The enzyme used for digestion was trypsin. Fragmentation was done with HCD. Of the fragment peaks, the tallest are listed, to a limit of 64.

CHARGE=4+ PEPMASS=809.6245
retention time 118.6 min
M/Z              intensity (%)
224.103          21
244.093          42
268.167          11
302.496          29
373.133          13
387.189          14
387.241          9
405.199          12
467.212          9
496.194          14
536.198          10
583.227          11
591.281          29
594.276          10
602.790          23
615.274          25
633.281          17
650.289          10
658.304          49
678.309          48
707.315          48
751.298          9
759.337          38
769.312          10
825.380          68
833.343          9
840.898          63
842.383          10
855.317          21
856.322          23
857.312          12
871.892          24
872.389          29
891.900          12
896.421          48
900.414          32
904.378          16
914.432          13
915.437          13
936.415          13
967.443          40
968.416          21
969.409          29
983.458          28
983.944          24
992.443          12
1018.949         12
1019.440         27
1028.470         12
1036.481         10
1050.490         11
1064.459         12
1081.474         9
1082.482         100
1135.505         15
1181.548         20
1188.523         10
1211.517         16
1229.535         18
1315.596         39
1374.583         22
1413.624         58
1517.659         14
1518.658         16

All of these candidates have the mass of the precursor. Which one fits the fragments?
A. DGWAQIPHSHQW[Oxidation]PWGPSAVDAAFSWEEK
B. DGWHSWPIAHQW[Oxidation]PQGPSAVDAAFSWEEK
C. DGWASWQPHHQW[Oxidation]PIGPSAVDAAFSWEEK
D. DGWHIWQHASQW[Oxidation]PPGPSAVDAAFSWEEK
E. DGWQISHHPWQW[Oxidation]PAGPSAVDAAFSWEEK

B. Matched b and y fragment ions: 11 for A, 20 for B, 11 for C, 12 for D and 11 for E.

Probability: 0.85
Annotated peaks: y3-H2O 387.189 | y3 405.199 | b4 496.194 | b5 583.227 | y4 591.281 | b10++ 594.276 | b11++ 658.304 | y5 678.309 | b6-H2O 751.298 | b12++ 759.337 | b6 769.312 | y6 825.380 | b14++ 871.892 | b14++ isotope 872.389 | b15-NH3++ 891.900 | y7 896.421 | b15++ 900.414 | y8 967.443 | b17-H2O++ 983.458 | b17-NH3++ 983.944 | b17++ 992.443 | b18-H2O++ 1018.949 | b18-NH3++ 1019.440 | b9 1050.490 | y9-H2O 1064.459 | y9 1082.482 | y10 1181.548 | b11 1315.596 | b12 1517.659 | b12 isotope 1518.658